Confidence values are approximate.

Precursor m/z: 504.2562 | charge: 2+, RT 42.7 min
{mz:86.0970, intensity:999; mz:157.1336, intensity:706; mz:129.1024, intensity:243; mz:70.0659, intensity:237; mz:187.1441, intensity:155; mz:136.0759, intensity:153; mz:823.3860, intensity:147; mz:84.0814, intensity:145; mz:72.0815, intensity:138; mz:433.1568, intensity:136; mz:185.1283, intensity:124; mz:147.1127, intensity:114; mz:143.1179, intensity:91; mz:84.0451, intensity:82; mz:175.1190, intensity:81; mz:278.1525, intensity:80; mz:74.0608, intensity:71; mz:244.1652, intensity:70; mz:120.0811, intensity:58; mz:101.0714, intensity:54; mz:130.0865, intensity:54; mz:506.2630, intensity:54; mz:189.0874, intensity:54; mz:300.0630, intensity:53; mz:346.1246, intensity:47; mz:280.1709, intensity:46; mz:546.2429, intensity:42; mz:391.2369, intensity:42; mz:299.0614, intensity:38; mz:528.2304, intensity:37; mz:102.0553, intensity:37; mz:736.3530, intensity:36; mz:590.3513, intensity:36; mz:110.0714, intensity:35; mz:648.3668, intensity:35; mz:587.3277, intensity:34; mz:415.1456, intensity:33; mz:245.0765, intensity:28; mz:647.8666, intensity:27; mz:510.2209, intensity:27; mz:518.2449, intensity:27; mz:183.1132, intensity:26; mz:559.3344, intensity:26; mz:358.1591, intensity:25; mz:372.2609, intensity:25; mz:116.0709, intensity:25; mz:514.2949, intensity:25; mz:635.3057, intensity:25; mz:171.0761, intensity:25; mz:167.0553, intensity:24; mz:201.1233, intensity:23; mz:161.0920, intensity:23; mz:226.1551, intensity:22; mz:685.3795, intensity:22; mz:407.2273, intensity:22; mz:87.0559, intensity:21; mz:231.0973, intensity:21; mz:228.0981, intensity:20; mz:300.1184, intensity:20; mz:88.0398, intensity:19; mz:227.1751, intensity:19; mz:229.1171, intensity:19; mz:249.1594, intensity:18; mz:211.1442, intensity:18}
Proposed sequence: AISTEDLMK
Conf.: 99%
Elemental formula: C42H74N10O16S
Mass error: -2.6 ppm
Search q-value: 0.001
Observed mass: 1006.498 Da
Order not fixed by the main ion series: A1-I2
Matched peaks:
- T immonium, 74.0608
- E-H2O immonium, 84.0451
- K-NH3 immonium, 84.0814
- L/I immonium, 86.0970
- D immonium, 88.0398
- E immonium, 102.0553
- y(1)-H2O, 129.1024
- y(1)-NH3, 130.0865
- y(1), 147.1127
- a(2), 157.1336
- internal ST-CO, 161.0920
- internal ST-H2O, 171.0761
- internal IS-H2O, 183.1132
- b(2), 185.1283
- internal ST, 189.0874
- internal IS, 201.1233
- internal DL, 229.1171
- internal TE, 231.0973
- a(3), 244.1652
- internal ED, 245.0765
- y(2), 278.1525
- internal TED, 346.1246
- internal EDL, 358.1591
- y(3), 391.2369
- internal STED, 433.1568
- y(4), 506.2630
- y(5), 635.3057
- y(6), 736.3530
- y(7), 823.3860

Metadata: Proteolysis was carried out with trypsin. Instrument and fragmentation method: Q Exactive, HCD.